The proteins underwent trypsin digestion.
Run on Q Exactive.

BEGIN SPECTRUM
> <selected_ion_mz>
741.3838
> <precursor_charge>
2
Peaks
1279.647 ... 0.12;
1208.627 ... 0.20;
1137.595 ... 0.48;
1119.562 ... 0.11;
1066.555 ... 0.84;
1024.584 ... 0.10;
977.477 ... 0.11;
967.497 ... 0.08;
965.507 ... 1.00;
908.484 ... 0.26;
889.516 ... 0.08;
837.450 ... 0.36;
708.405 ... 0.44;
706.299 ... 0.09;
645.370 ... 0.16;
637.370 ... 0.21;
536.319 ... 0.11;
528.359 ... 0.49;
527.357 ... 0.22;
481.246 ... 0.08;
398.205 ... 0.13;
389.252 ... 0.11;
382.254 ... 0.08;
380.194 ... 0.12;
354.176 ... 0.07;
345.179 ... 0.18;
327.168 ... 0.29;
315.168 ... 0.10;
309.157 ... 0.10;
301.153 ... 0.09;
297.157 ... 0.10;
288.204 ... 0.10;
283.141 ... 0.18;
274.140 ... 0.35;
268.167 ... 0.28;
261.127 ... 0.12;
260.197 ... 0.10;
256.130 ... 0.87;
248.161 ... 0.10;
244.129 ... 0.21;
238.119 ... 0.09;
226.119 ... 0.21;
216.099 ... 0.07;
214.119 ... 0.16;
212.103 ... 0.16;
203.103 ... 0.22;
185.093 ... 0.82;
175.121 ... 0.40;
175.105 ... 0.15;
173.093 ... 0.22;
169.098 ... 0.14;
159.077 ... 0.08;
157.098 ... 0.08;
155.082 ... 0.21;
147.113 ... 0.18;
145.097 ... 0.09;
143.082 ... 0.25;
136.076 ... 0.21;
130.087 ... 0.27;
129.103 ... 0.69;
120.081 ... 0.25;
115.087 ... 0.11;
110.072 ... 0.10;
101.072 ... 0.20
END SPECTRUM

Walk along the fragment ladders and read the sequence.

In neutral form, the 2+ precursor at m/z 741.3838 has a mass of 1480.753 Da.

With water plus a proton (19.018) as the starting point, the y ladder from the C-terminus reads:
y1 175.121: +156.103 = R
y2 288.204: +113.083 = L/I
y3 389.252: +101.048 = T
y4 536.319: +147.067 = F
y5 637.370: +101.051 = T
y6 708.405: +71.035 = A
y7 837.450: +129.045 = E
y8 908.484: +71.034 = A
y9 965.507: +57.023 = G
y10 1066.555: +101.048 = T
y11 1137.595: +71.040 = A
y12 1208.627: +71.032 = A
Gap between the last y ion and the whole peptide (MH+): 273.13 = a gap, perhaps C(+57.02) + L/I

Reading the b ions from the N-terminus, with a proton (1.007) as the start:
b2 203.103: +202.096 = a gap, perhaps A + M, or T + T
b3 274.140: +71.037 = A
b4 345.179: +71.039 = A

These singly charged ions give only part of the sequence: (202.096 Da)AAATGAEATFTLR. Any L could be I.

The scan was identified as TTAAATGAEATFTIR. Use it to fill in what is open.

TT weighs 202.095, for the gap of 202.096.
Whole peptide: calculated 1480.752 Da, measured 1480.753.

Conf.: very strong
Interpreted peaks: y1 = 175.121 | y2 = 288.204 | y3 = 389.252 | y4 = 536.319 | y5 = 637.370 | y6 = 708.405 | y7 = 837.450 | y8 = 908.484 | y9 = 965.507 | y10 = 1066.555 | y11 = 1137.595 | y12 = 1208.627 | b2 = 203.103 | b3 = 274.140 | b4 = 345.179 | b2-H2O = 185.093 | b3-H2O = 256.130 | b4-H2O = 327.168 | b5-H2O = 398.205 | a2 = 175.105 | int. AA-CO = 115.087 | int. AA = 143.082 | int. TA-CO = 145.097 | int. TA-H2O = 155.082 | int. TG = 159.077 | int. TA = 173.093 | int. AAA = 214.119 | int. TAA-H2O = 226.119 | int. TAA = 244.129 | int. AATG = 301.153 | int. TAAA = 315.168 | imm(F) = 120.081